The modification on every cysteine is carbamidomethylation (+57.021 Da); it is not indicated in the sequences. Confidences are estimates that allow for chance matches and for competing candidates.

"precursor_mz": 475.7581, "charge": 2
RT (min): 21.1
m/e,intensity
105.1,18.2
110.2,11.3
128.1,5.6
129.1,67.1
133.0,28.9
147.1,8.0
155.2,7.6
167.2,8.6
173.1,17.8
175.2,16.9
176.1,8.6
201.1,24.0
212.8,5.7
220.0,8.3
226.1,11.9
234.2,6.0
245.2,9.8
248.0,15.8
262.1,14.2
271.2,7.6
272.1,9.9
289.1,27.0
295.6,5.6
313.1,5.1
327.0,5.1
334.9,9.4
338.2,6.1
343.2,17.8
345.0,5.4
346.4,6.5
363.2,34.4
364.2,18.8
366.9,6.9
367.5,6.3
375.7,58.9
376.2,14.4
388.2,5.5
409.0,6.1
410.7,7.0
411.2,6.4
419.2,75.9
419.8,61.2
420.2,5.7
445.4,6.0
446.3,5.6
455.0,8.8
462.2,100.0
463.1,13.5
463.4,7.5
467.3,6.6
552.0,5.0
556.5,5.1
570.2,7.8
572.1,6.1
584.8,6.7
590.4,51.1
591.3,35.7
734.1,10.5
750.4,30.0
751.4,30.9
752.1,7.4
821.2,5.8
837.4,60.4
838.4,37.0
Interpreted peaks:
173.1: a2
175.2: y1
201.1: b2
245.2: y2-17 or b4^2+
262.1: y2
295.6: y5^2+
343.2: b3-18
363.2: y3
375.7: y6^2+
419.2: y7^2+
462.2: y4
463.1: y4 M+1
570.2: b5-18
590.4: y5
750.4: y6
837.4: y7
838.4: y7 M+1
Suggested sequence: ISCKVTSR (99%)
PTMs: only the fixed ones | Chemical formula: C38H71N13O13S | Theoretical neutral mass: 949.5015 Da | Precursor mass error: +0.2 ppm | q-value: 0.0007 | Protein: Inter-alpha-trypsin inhibitor heavy chain H3 (Itih3, Q61704) | Protein positions: 50-57 | Organism: Mus musculus | Observed mass: 949.502 Da | Residues whose order the peaks leave open: none

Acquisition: The origin of the sample is Mus musculus. The enzyme used for digestion was trypsin. Expect fragment mass errors of up to 0.5 m/z.